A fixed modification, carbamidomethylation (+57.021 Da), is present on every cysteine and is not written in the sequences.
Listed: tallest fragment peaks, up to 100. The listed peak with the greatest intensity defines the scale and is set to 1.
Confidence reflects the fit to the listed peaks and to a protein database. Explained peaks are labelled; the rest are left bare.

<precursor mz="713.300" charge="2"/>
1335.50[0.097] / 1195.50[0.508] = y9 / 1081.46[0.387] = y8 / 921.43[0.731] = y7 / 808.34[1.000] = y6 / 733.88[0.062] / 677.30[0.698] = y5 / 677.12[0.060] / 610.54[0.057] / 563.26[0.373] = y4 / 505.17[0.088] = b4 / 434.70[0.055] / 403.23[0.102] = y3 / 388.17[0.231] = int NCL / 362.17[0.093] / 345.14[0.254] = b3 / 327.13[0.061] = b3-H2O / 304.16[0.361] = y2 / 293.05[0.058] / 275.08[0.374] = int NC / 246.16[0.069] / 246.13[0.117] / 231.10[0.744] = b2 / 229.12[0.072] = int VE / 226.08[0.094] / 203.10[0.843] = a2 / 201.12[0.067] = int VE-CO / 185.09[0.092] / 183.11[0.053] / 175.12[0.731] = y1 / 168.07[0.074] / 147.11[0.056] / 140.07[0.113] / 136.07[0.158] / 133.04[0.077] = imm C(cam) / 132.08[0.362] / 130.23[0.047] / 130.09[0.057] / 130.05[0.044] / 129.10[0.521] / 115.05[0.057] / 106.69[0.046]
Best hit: TENCLMNCVER 99%
Monoisotopic mass: 1424.5847 Da
Share of listed intensity explained: 76%
Backbone bonds with an ion: 9 of 10
Source protein: Mitochondrial import inner membrane translocase subunit (TRIADDRAFT_24994, B3RXF1)
Position in protein: 55-65
Stretches of unproven order: T1-E2

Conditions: This one is from Trichoplax sp. H2. Proteins were digested with trypsin. MS/MS on Q Exactive, fragmentation by HCD.